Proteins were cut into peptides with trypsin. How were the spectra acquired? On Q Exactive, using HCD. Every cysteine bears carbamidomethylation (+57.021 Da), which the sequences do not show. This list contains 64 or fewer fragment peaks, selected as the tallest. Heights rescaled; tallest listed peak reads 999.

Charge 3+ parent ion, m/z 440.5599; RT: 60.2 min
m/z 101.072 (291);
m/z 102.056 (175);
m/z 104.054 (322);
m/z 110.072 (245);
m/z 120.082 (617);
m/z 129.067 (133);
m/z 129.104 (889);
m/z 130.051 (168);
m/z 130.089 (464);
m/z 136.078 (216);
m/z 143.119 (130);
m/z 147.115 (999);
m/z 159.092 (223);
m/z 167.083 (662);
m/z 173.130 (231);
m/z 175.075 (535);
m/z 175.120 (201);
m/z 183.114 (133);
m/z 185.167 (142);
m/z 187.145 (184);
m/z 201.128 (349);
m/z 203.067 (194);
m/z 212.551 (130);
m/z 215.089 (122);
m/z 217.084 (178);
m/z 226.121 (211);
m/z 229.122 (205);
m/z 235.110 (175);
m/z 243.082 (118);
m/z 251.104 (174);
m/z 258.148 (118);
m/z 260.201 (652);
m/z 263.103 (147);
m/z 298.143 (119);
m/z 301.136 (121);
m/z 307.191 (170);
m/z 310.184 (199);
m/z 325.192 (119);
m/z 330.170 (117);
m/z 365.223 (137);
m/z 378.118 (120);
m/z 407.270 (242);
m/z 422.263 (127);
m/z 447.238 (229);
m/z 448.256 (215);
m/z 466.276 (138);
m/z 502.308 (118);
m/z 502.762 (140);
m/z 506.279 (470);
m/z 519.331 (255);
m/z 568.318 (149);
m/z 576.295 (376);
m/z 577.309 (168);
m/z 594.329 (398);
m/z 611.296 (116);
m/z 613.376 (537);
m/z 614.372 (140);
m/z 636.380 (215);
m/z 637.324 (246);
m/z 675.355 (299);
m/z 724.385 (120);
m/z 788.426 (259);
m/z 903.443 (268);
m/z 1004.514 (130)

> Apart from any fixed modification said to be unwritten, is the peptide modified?
No, there is none to report.

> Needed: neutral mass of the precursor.
Using (m/z − 1.00728) × 3, the mass is 1318.658 Da.

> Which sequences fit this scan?
DSLTDLVEHYK (prob. 0.99)

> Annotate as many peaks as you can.
102.056 imm E, 110.072 imm H, 129.104 y1-H2O, 130.089 y1-NH3, 136.078 imm Y, 147.115 y1, 175.075 a2, 203.067 b2, 298.143 b3-H2O, 310.184 y2, 330.170 LTD internal, 447.238 y3, 502.762 y8 2+, 675.355 y5, 788.426 y6, 903.443 y7, 1004.514 y8

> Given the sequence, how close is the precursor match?
Theory gives m/z 440.5541; the error is then +13.1 ppm.